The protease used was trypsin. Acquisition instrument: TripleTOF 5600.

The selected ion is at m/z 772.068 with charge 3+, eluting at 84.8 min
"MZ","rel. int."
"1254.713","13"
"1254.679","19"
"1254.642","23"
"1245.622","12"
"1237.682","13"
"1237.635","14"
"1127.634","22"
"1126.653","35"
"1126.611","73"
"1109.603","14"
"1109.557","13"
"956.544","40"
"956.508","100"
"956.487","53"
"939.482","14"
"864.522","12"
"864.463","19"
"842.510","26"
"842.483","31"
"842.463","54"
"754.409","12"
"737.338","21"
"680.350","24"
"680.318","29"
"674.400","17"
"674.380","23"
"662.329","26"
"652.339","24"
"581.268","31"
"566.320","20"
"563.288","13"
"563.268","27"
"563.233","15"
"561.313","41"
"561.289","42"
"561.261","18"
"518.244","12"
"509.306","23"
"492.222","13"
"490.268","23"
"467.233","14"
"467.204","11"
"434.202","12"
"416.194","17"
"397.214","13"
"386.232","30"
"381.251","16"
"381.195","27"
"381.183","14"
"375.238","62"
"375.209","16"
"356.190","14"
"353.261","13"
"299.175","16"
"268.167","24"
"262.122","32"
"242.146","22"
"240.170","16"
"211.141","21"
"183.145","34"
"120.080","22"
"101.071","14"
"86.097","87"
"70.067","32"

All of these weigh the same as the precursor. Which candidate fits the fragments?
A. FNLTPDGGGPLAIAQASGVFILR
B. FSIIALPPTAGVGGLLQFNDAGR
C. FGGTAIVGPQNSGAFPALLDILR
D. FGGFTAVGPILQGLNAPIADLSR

D; FGGFTAVGPILQGLNAPIADLSR. Number of matched b and y ions: 2 for A, 1 for B, 2 for C and 14 for D.

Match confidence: firm, 99%
Assigned peaks:
70.067	imm(P)
86.097	imm(L/I)
101.071	imm(Q)
120.080	imm(F)
183.145	int PI-CO
211.141	int PI
242.146	int LQ
262.122	b3
268.167	int GPI
299.175	int LQG
356.190	int GLNA
375.238	y3
381.251	int GPIL
386.232	y7^2+
490.268	y4
492.222	b5-H2O
509.306	int PILQG
561.289	y5
563.268	b6-H2O
581.268	b6
652.339	a7
662.329	b7-H2O
674.380	y6
680.350	b7
737.338	b8
754.409	y7-NH3
842.483	y8
939.482	y9-NH3
956.508	y9
1109.603	y11-NH3
1126.611	y11
1237.635	y12-NH3
1245.622	b13
1254.679	y12